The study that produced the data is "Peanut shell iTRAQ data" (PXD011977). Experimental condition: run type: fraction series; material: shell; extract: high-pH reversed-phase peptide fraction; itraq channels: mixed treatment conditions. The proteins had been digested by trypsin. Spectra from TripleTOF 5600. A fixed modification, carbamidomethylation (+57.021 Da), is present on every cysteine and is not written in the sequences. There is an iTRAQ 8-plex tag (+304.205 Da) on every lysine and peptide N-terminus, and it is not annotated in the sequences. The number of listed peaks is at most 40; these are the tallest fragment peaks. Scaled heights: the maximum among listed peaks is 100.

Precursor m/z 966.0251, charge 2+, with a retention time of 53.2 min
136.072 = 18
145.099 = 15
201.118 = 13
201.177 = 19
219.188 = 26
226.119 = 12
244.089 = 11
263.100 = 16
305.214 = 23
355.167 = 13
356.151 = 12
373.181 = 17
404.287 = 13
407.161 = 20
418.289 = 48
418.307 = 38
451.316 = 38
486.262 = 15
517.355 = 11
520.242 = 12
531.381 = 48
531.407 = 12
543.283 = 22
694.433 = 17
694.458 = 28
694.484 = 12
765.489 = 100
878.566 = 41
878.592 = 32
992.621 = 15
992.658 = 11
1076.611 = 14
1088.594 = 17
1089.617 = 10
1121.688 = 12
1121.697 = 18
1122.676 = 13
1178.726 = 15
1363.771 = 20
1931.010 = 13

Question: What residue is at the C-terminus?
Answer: Serine (S)

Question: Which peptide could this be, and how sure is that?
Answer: LLYAINEGQGSFDLS [0.99]

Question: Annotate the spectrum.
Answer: 305.21 is intact tag, 418.29 is b1, 531.38 is b2, 694.43 is b3, 765.49 is b4, 878.57 is b5, 992.62 is b6, 1363.77 is b10, 1931.01 is prec

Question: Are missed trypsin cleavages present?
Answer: None.

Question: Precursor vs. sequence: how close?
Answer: Taking 966.0068 as the calculated m/z, the error equals +18.9 ppm.

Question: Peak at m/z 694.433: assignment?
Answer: m/z 694.433, ion b3, the first 3 residues (LLY), charge 1+.

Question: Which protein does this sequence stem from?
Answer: HECT-type E3 ubiquitin transferase (Ahy_A03g016420, A0A445E3E8), residues 1989 to 2003 (not unique: other genes encoding it, 1).